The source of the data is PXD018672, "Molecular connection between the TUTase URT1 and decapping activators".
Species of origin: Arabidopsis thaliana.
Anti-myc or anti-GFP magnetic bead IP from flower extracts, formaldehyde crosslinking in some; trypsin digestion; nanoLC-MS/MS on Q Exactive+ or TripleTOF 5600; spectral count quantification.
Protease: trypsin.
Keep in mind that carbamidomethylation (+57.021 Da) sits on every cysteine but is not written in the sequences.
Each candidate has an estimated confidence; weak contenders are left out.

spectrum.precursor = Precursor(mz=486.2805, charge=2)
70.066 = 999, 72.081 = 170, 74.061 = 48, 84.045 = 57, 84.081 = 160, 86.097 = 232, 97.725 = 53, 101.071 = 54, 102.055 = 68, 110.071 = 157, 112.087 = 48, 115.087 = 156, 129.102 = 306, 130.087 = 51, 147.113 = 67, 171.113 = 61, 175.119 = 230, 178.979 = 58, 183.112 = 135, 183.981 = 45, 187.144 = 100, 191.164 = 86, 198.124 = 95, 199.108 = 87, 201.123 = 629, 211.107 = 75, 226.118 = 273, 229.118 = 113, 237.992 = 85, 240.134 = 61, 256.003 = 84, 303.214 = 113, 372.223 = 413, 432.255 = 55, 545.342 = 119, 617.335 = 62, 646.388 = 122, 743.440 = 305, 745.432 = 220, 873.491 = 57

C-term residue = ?
Arginine [R].

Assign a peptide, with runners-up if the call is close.
EVPTIEKR
Est. probability: 99%
Close rivals: none

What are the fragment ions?
70.066 imm P
201.123 a2+
372.223 y6++
743.440 y6+
86.097 imm L/I
175.119 y1+
72.081 imm V
84.081 imm K-NH3
646.388 y5+
545.342 y4+
303.214 y2+
229.118 b2+
199.108 internal-PT
211.107 b2-H2O+
102.055 a1+
171.113 internal-PT-CO
84.045 imm E-H2O
432.255 y3+
112.087 imm R-NH3
74.061 imm T

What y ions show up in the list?
y1, y2, y3, y4, y5 and y6.

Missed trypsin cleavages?
1, on the C-terminal side of K7.

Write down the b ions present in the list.
b2.

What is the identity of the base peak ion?
That's imm P at m/z 70.066, in other words the immonium ion of proline.